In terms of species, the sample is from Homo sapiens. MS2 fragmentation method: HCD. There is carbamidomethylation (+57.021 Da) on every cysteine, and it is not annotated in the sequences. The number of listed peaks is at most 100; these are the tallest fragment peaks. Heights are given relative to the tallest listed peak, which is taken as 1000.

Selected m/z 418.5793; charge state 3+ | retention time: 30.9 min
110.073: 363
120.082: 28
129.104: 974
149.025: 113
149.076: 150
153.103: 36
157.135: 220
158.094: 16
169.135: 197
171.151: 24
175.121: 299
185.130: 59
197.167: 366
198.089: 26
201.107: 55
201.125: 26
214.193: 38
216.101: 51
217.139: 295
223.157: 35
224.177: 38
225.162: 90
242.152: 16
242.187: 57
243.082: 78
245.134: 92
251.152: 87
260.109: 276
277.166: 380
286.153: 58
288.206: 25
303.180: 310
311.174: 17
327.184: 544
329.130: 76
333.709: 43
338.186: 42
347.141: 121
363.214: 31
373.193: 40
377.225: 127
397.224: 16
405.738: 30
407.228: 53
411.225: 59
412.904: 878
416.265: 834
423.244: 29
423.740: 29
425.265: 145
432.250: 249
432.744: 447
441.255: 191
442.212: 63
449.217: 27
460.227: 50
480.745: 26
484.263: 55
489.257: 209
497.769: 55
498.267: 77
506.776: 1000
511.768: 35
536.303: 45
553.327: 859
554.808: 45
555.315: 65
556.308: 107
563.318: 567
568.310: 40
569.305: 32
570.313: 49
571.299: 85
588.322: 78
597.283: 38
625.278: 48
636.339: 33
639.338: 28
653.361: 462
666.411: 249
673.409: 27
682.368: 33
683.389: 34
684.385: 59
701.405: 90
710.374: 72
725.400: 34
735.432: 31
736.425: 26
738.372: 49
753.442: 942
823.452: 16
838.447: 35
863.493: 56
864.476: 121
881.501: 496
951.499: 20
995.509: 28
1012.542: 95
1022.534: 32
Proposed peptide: KIMQSLHLQR (almost certain, 99%)
Molecular formula: C54H96N18O14S
Backbone bonds with an ion: 9 of 9
Source protein: Rho GTPase-activating protein 12 (ARHGAP12, Q8IWW6)
Residues: 93-102
Neutral mass: 1252.716 Da
Stretches of unproven order: none
Fragment matches:
506.78: y8++
753.44: y6+
412.90: prec-NH3+++
553.33: y4+
416.27: y3+
563.32: y9++
881.50: y7+
432.74: y7-NH3++
277.17: y4++
110.07: immonium H
303.18: y2+
175.12: y1+
217.14: internal-IM-CO
260.11: internal-MQ
666.41: y5+
432.25: y7-H2O++
441.26: y7++
377.23: y6++
864.48: y7-NH3+
347.14: internal-MQS
1012.54: y8+
245.13: internal-IM
701.41: b6+
225.16: b2-NH3+
251.15: internal-LH
571.30: b5-NH3+
588.32: b5+
498.27: y8-NH3++
329.13: internal-MQS-H2O
684.39: b6-NH3+
411.23: b7-NH3++
286.15: y2-NH3+
242.19: b2+
863.49: y7-H2O+
497.77: y8-H2O++
484.26: b4-NH3+
216.10: internal-QS
460.23: internal-IMQS
570.31: b5-H2O+
536.30: y4-NH3+
554.81: y9-NH3++
333.71: y5++
338.19: y8+++
373.19: internal-IMQ
224.18: b2-H2O+
214.19: a2+
223.16: internal-LH-CO
735.43: y6-H2O+
995.51: y8-NH3+
673.41: a6+
201.13: internal-SL
198.09: internal-QS-H2O
158.09: y1-NH3+
242.15: internal-LQ